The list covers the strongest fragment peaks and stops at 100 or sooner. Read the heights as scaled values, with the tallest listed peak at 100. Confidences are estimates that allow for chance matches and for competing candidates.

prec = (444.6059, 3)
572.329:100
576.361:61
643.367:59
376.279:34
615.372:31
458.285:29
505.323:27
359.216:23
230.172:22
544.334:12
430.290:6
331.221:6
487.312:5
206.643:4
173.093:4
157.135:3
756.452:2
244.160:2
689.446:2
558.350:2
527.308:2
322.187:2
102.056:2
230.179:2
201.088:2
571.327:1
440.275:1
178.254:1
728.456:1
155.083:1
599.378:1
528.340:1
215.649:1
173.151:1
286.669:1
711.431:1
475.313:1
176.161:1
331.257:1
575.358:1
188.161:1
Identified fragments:
376.279,y1 +K[TMT6plex]
505.323,y2 +E
576.361,y3 +A
689.446,y4 +I
359.216,b1 +[TMT6plex]-E
458.285,b2 +V
572.329,b3 +N
643.367,b4 +A
756.452,b5 +I
487.312,y2-H2O
244.160,y2-H2O^2
558.350,y3-H2O
440.275,b2-H2O
331.221,a1
430.290,a2
544.334,a3
615.372,a4
728.456,a5
173.093,AE-CO internal
201.088,AE internal
102.056,imm E
230.172,tag ion
Top candidate: [TMT6plex]-EVNAIAEK[TMT6plex] (99%)
Formula: C53[13C]8H104N12[15N]2O18 | Monoisotopic mass: 1330.7862 Da | Bond coverage: 7 of 7 | From protein: Large ribosomal subunit protein bL17 (rplQ, B8G1Z5) | Species: Desulfitobacterium hafniense | Observed mass: 1330.796 Da | Residues whose order the peaks leave open: none

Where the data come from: Sample: Desulfitobacterium hafniense DCB-2. Sample details: strain: DCB-2; material: cells; extract: OFF-Gel peptide fraction; fraction: 02. Cleavage enzyme: trypsin. Spectra from Orbitrap Fusion Lumos, fragmentation method HCD.